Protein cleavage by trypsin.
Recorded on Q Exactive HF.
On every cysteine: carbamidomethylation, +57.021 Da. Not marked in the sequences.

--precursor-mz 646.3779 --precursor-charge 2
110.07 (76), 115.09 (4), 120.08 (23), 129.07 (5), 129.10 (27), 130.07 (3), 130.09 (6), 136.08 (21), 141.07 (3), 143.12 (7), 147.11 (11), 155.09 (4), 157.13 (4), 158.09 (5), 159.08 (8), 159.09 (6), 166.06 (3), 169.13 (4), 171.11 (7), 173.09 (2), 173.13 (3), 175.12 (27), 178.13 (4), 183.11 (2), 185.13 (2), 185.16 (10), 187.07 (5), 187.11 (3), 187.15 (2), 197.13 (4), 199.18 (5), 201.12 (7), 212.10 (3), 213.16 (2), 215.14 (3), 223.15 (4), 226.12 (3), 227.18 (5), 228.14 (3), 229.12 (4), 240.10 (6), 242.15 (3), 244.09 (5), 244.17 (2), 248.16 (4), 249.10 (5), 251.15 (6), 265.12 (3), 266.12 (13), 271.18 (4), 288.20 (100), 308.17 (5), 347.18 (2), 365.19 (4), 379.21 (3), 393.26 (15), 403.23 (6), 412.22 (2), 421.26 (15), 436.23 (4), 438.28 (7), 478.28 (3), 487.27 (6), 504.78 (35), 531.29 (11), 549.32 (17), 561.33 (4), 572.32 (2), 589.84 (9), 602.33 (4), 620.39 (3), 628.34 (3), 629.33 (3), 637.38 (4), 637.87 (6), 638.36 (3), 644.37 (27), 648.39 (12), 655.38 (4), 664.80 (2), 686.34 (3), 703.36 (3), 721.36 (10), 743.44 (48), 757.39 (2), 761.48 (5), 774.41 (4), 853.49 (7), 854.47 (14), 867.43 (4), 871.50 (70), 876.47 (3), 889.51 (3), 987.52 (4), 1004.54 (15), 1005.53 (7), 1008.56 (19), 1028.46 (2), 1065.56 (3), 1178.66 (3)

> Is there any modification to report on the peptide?
No modification to report.

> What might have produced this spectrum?
1) LGLHQVLQDLR	high

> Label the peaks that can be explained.
  288.20 y2
  110.07 Imm-H
  871.50 y7
  743.44 y6
  504.78 y8²⁺
  644.37 y5
  175.12 y1
  1008.56 y8
  549.32 b5
  393.26 a4
  421.26 b4
  854.47 y7-NH3
  266.12 internal HQ
  648.39 b6
  531.29 y4
  185.16 internal VL-CO
  589.84 y10²⁺
  853.49 y7-H2O
  143.12 a2
  171.11 b2
  201.12 internal DL-CO
  637.87 precursor-NH3²⁺
  251.15 internal LH
  403.23 y3
  308.17 internal GLH
  244.09 internal QD
  158.09 y1-NH3
  271.18 y2-NH3
  561.33 y9²⁺
  223.15 internal LH-CO
  365.19 internal HQV
  229.12 internal DL
  436.23 internal GLHQ
  637.38 precursor-H2O²⁺
  228.14 internal QV
  379.21 internal LHQ
  620.39 a6
  242.15 internal LQ
  1178.66 y10
  478.28 internal LHQV
  213.16 internal VL

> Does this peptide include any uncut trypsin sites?
No missed sites.

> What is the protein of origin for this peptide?
Protein diaphanous homolog 1 (DIAPH1, O60610), residues 341 to 351.

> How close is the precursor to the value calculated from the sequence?
Theoretical m/z = 646.3777, thus error = +0.3 ppm.